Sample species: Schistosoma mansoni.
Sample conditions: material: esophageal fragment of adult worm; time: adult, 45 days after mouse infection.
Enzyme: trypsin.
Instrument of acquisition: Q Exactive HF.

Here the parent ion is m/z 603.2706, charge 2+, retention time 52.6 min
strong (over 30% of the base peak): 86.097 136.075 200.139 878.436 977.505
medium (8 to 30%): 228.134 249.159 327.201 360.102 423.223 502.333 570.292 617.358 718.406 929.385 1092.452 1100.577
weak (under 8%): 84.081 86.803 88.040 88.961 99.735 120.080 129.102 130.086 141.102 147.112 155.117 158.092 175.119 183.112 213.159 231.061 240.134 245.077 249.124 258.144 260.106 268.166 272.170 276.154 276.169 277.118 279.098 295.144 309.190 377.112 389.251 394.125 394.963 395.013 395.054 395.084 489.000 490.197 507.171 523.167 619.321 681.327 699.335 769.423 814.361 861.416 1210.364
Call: IYDDEFFEK
Confidence: 99%
PTMs: none; Formula: C57H76N10O19; Theoretical neutral mass: 1204.5288 Da; Error: -1.8 ppm; Backbone bonds with an ion: 8 of 8; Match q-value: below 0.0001; Organism: Schistosoma mansoni; Observed mass: 1204.527 Da; Stretches of unproven order: none
Matched peaks: 84.081 immonium K-17, 86.097 immonium L/I, 88.040 immonium D, 120.080 immonium F, 129.102 y1-18, 130.086 y1-17, 136.075 immonium Y, 147.112 y1, 249.159 a2, 258.144 y2-18, 276.154 y2, 360.102 int(DDE), 394.125 int(YDD), 423.223 y3, 507.171 int(DDEF), 523.167 int(YDDE), 570.292 y4, 681.327 y5-18, 699.335 y5, 814.361 y6, 929.385 y7, 1092.452 y8
Probably mixed in: NLVC[Carbamidomethyl]TDLLTR, 2+, precursor 602.82. Ions: 175.119 y1, 228.134 b2, 327.201 b3, 389.251 y3, 502.333 y4, 617.358 y5, 718.406 y6, 878.436 y7, 977.505 y8